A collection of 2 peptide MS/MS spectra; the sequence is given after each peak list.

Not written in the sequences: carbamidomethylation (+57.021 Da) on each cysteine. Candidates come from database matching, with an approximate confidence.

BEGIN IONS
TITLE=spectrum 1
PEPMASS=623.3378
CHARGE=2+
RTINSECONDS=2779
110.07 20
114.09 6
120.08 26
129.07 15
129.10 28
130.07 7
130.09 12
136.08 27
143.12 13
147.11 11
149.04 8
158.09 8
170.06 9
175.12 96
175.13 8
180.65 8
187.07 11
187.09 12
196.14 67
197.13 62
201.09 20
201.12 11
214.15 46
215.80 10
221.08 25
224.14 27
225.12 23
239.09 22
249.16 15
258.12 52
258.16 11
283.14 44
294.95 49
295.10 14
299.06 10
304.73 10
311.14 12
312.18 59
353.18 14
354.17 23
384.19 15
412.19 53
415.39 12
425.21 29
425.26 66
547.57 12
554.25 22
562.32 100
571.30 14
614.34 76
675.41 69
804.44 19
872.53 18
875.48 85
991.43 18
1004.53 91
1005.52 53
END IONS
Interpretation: QLEAEIHLHR
Chance of being right: 99%
Explained intensity: 52%; Source protein: Golgi-associated PDZ and coiled-coil motif-containing protein (GOPC, Q9HD26); Observed mass: 1244.661 Da; Residues whose order the peaks leave open: Q1-L2
Explained peaks:
ion	m/z
y1	175.12
y2	312.18
y3	425.26
y4	562.32
y5	675.41
y6	804.44
y7	875.48
y8	1004.53
y1-NH3	158.09
b2-H2O	224.14
b2-NH3	225.12
b3-H2O	353.18
b3-NH3	354.17
b4-NH3	425.21
b5-NH3	554.25
a2	214.15
parent-H2O++	614.34
EA internal	201.09
immonium H	110.07

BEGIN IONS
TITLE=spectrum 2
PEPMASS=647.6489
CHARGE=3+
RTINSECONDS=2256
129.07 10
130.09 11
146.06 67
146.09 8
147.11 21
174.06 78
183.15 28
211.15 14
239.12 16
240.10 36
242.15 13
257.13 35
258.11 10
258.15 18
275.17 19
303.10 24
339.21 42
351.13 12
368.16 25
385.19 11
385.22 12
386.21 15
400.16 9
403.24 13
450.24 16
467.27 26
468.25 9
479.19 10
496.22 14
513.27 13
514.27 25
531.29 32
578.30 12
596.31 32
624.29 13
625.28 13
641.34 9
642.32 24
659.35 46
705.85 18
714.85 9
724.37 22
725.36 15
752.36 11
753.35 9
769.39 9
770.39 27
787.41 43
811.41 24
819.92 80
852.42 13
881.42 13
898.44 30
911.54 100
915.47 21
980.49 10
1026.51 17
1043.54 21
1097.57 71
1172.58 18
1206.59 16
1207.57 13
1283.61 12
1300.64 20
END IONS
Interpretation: QQQQQQQ(deam)QQQQQQQK
Chance of being right: 90%
Lower-ranked matches: QQQQQQ(deam)QQQQQQQQK (5%)
The peaks do not settle the modification site.
Explained intensity: 41%; Source protein: Protein FAM171B (FAM171B, Q6P995); Observed mass: 1939.925 Da; Residues whose order the peaks leave open: none
Explained peaks for the leading candidate:
ion	m/z
y1	147.11
y2	275.17
y3	403.24
y4	531.29
y5	659.35
y6	787.41
y7	915.47
y8	1043.54
y9	1172.58
y10	1300.64
y11++	714.85
b2	257.13
b3	385.19
y1-NH3	130.09
y2-NH3	258.15
y3-H2O	385.22
y3-NH3	386.21
y4-NH3	514.27
y5-NH3	642.32
y6-NH3	770.39
y7-NH3	898.44
y8-NH3	1026.51
y10-NH3	1283.61
b2-H2O	239.12
b2-NH3	240.10
b3-NH3	368.16
b4-NH3	496.22
b5-NH3	624.29

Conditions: Species of origin: Homo sapiens. The data were collected using HCD fragmentation.